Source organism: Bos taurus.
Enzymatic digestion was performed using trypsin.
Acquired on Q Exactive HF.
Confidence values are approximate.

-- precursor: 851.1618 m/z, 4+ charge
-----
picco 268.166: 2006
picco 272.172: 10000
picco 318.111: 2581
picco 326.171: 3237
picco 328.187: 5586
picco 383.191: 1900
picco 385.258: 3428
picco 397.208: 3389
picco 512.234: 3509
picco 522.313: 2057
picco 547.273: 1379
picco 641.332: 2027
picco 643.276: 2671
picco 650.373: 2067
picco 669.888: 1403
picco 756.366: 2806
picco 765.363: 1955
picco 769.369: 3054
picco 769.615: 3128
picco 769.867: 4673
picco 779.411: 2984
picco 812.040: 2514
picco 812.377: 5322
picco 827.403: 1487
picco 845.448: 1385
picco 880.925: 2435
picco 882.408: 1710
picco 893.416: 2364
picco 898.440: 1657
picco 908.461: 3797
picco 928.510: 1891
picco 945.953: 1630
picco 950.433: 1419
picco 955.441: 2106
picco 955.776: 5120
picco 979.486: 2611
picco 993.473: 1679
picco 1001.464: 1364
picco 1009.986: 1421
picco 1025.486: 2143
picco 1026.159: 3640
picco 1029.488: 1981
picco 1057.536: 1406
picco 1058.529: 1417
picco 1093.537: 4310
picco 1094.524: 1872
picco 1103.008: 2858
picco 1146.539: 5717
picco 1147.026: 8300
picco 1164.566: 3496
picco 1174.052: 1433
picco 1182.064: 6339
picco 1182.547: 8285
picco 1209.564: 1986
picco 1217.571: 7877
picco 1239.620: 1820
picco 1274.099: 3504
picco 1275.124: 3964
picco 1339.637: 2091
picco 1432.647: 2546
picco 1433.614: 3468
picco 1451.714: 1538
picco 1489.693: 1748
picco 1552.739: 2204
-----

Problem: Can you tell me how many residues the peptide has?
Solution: Number of residues: 30.

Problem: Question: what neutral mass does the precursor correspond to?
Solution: Using (m/z − 1.00728) × 4, the mass is 3400.618 Da.

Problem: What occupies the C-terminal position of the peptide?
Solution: Arginine, symbol R.

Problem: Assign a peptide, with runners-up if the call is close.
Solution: LVDPLGEMLAASWEEHATC[Propionamide]LANAEEQHLPR
Reliability: near certain
Also possible: none

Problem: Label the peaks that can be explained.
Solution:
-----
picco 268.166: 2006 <int(PLG)>
picco 272.172: 10000 <y(2)>
picco 318.111: 2581 <int(GEM)>
picco 326.171: 3237 <int(DPL)>
picco 328.187: 5586 <b(3)>
picco 383.191: 1900 <int(DPLG)>
picco 385.258: 3428 <y(3)>
picco 397.208: 3389 <int(PLGE)>
picco 512.234: 3509 <unassigned>
picco 522.313: 2057 <y(4)>
picco 547.273: 1379 <y(9)++>
picco 641.332: 2027 <int(PLGEML)>
picco 643.276: 2671 <unassigned>
picco 650.373: 2067 <y(5)>
picco 669.888: 1403 <unassigned>
picco 756.366: 2806 <unassigned>
picco 765.363: 1955 <unassigned>
picco 769.369: 3054 <y(27)++++>
picco 769.615: 3128 <y(27)++++ 13C>
picco 769.867: 4673 <y(27)++++ 13C2>
picco 779.411: 2984 <y(6)>
picco 812.040: 2514 <y(21)+++>
picco 812.377: 5322 <y(21)+++ 13C>
picco 827.403: 1487 <unassigned>
picco 845.448: 1385 <unassigned>
picco 880.925: 2435 <y(15)++>
picco 882.408: 1710 <unassigned>
picco 893.416: 2364 <y(23)+++>
picco 898.440: 1657 <unassigned>
picco 908.461: 3797 <y(7)>
picco 928.510: 1891 <unassigned>
picco 945.953: 1630 <unassigned>
picco 950.433: 1419 <unassigned>
picco 955.441: 2106 <y(25)+++>
picco 955.776: 5120 <y(25)+++ 13C>
picco 979.486: 2611 <y(8)>
picco 993.473: 1679 <unassigned>
picco 1001.464: 1364 <y(17)-NH3++>
picco 1009.986: 1421 <y(17)++>
picco 1025.486: 2143 <y(27)+++>
picco 1026.159: 3640 <unassigned>
picco 1029.488: 1981 <unassigned>
picco 1057.536: 1406 <unassigned>
picco 1058.529: 1417 <unassigned>
picco 1093.537: 4310 <y(9)>
picco 1094.524: 1872 <unassigned>
picco 1103.008: 2858 <y(18)++>
picco 1146.539: 5717 <y(19)++>
picco 1147.026: 8300 <unassigned>
picco 1164.566: 3496 <y(10)>
picco 1174.052: 1433 <unassigned>
picco 1182.064: 6339 <y(20)++>
picco 1182.547: 8285 <unassigned>
picco 1209.564: 1986 <unassigned>
picco 1217.571: 7877 <y(21)++>
picco 1239.620: 1820 <unassigned>
picco 1274.099: 3504 <y(22)++>
picco 1275.124: 3964 <unassigned>
picco 1339.637: 2091 <y(23)++>
picco 1432.647: 2546 <y(25)++>
picco 1433.614: 3468 <unassigned>
picco 1451.714: 1538 <y(12)>
picco 1489.693: 1748 <unassigned>
picco 1552.739: 2204 <y(13)>
-----